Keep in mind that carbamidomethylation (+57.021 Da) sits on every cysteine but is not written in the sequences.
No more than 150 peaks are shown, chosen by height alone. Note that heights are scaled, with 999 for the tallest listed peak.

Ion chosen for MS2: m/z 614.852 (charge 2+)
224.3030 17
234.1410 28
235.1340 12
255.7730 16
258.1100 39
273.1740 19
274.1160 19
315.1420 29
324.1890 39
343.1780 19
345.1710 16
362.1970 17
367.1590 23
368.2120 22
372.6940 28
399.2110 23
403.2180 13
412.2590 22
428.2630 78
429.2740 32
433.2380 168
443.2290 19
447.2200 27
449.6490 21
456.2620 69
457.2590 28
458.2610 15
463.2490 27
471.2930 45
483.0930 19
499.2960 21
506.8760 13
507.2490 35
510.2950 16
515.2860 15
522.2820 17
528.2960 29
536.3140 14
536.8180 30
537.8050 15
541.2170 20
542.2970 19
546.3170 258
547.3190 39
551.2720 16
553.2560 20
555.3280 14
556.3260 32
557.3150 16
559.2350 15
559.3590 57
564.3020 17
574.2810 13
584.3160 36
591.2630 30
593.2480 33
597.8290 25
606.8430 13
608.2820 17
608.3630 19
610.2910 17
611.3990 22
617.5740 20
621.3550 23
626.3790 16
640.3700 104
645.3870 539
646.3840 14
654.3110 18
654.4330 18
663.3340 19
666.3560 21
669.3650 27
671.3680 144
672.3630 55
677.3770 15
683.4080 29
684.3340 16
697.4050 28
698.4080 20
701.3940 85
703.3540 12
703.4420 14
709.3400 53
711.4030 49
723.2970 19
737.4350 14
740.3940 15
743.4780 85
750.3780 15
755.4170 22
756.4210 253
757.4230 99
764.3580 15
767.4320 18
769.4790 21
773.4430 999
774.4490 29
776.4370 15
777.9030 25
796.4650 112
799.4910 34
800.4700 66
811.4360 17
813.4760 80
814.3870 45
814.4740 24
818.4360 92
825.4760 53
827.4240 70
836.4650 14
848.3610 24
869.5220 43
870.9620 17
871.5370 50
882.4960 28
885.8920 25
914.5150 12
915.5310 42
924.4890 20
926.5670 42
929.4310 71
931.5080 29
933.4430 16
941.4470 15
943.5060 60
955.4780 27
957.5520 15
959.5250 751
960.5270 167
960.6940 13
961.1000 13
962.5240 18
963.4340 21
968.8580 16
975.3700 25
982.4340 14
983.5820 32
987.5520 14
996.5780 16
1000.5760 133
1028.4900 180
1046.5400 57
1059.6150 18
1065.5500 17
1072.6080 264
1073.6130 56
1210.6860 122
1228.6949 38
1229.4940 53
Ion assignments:
m/z 234.1410: y2
m/z 362.1970: y3
m/z 433.2380: y4
m/z 546.3170: y5
m/z 645.3870: y6
m/z 773.4430: y7
m/z 959.5250: y8
m/z 1072.6080: y9
m/z 456.2620: b4
m/z 584.3160: b5
m/z 796.4650: b7
m/z 345.1710: y3-17
m/z 756.4210: y7-17
m/z 528.2960: y9-17(2+)
m/z 666.3560: b6-17
m/z 1065.5500: b10-17
m/z 428.2630: a4
m/z 1228.6949: parent
m/z 315.1420: int(WQ)
m/z 547.3190: y5+i
m/z 757.4230: y7-17+i
m/z 774.4490: y7+i
m/z 960.5270: y8+i
m/z 1073.6130: y9+i
Best hit: GVIWQVLAQSK (confidence 0.99)
PTMs: none
Elemental formula: C57H93N15O15
Cleavages seen: 8 of 10
Protein's organism: Periconia digitata

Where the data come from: Species: Periconia digitata. Peptides were generated by digestion with trypsin. MS instrument: timsTOF Pro.